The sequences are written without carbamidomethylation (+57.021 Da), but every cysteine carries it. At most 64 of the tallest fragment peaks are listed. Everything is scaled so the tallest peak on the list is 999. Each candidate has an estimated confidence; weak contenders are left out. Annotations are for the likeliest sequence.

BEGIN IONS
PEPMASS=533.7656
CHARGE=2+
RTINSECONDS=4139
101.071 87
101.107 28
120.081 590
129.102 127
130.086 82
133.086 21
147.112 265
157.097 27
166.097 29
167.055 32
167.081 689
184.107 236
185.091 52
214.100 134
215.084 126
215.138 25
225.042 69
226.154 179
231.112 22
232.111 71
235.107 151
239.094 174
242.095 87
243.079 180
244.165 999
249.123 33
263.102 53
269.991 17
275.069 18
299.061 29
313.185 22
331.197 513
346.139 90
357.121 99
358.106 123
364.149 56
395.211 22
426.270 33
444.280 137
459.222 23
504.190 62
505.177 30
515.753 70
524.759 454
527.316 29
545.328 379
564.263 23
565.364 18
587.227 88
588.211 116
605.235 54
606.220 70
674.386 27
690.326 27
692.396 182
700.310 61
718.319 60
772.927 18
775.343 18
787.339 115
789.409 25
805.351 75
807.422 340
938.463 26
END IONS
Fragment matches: 101.071 a1, 101.107 Imm-K, 120.081 Imm-F, 129.102 y1-H2O, 130.086 y1-NH3, 147.112 y1, 157.097 int. SP-CO, 167.081 int. SP-H2O, 185.091 int. SP, 215.138 int. TL, 226.154 y2-H2O, 231.112 int. FT-H2O, 232.111 a2, 235.107 int. DF-CO, 242.095 b2-H2O, 243.079 b2-NH3, 244.165 y2, 249.123 int. FT, 263.102 int. DF, 313.185 y3-H2O, 331.197 y3, 346.139 int. DFT-H2O, 357.121 b3-H2O, 358.106 b3-NH3, 364.149 int. DFT, 395.211 y7-H2O 2+, 426.270 y4-H2O, 444.280 y4, 504.190 b4-H2O, 505.177 b4-NH3, 524.759 precursor-H2O 2+, 527.316 y5-H2O, 545.328 y5, 605.235 b5-H2O, 606.220 b5-NH3, 674.386 y6-H2O, 692.396 y6, 718.319 b6-H2O, 789.409 y7-H2O, 805.351 b7-H2O, 807.422 y7, 938.463 y8
Suggested sequence: QMDFTLSPK - confident
PTMs: none; Calculated monoisotopic mass: 1065.5165 Da; Bond coverage: 8 of 8; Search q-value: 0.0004; From protein: Maltase-glucoamylase (MGAM, A0A3Q2LDB5); Residues: 1314-1322; Protein's organism: Equus caballus; Observed mass: 1065.517 Da

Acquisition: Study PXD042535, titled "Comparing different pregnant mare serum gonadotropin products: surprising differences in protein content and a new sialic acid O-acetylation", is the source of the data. Material from Equus caballus was analysed. The sample: material: pregnant mare serum gonadotropin product; product: company D. The digestion used trypsin. The instrument used was Q Exactive.